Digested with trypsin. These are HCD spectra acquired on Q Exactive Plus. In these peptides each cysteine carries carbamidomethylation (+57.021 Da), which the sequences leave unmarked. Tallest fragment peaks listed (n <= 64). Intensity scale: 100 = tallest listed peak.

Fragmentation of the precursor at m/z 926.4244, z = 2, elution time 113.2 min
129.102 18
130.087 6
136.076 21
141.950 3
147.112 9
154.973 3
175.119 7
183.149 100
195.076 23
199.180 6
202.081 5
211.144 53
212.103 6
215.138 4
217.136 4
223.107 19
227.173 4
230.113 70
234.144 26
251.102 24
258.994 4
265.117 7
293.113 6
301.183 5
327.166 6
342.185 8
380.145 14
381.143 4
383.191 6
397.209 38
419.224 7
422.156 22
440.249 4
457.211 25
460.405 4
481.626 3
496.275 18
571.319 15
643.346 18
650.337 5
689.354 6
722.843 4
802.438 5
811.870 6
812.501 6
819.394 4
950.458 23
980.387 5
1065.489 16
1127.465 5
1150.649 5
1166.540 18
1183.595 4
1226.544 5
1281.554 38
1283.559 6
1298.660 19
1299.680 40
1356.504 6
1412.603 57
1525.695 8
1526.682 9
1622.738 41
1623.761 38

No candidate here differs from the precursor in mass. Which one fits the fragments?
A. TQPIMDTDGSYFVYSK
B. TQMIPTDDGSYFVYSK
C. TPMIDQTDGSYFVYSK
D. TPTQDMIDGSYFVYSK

A, namely TQPIMDTDGSYFVYSK.

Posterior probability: 0.99
Labelled peaks:
129.102	y1-18
130.087	y1-17
136.076	immonium Y
147.112	y1
183.149	internal PI-28
211.144	internal PI
212.103	b2-18
223.107	internal SY-28
230.113	b2
234.144	y2
251.102	internal SY
327.166	b3
342.185	internal PIM
397.209	y3
440.249	b4
457.211	internal PIMD
496.275	y4
643.346	y5
811.870	y14^2
950.458	y8
1065.489	y9
1166.540	y10
1281.554	y11
1412.603	y12
1525.695	y13
1622.738	y14